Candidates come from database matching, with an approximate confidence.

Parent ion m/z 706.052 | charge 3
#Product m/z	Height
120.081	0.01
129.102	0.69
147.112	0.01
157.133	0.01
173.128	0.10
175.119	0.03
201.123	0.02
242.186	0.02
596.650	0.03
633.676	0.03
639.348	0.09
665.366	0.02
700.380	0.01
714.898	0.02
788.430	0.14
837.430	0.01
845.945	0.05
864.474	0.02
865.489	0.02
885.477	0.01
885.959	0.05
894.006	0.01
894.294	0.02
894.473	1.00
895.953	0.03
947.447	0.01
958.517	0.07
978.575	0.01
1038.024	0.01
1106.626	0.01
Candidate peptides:
#1 SLKPDFVLIRQHAFSMAR (90%)
Formula: C96H154N28O24S; Monoisotopic mass: 2115.1411 Da; Precursor neutral mass: 2115.134 Da; Order taken from the database: S1-L2, L8-R10, Q11-A17
Fragment annotation: y1 at 175.119 | y8 at 947.447 | y11++ at 665.366 | y12++ at 714.898 | y13++ at 788.430 | y14++ at 845.945 | y15++ at 894.473 | y15+++ at 596.650 | y16++ at 958.517 | y16+++ at 639.348 | b2 at 201.123 | y14-NH3++ at 837.430 | y15-NH3++ at 885.959 | a2 at 173.128 | precursor-NH3+++ at 700.380 | int LK at 242.186 | Imm-F at 120.081

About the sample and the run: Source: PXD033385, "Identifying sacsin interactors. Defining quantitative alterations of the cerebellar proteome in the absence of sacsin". Species listed for the study: Homo sapiens and Mus musculus. Sample conditions: strain: C57BL/6; material: cerebellum; genotype: wild type; extract: whole tissue lysate (8 M urea); method: Orbitrap Exploris 480. The digest was prepared with trypsin. Precursors were fragmented using HCD.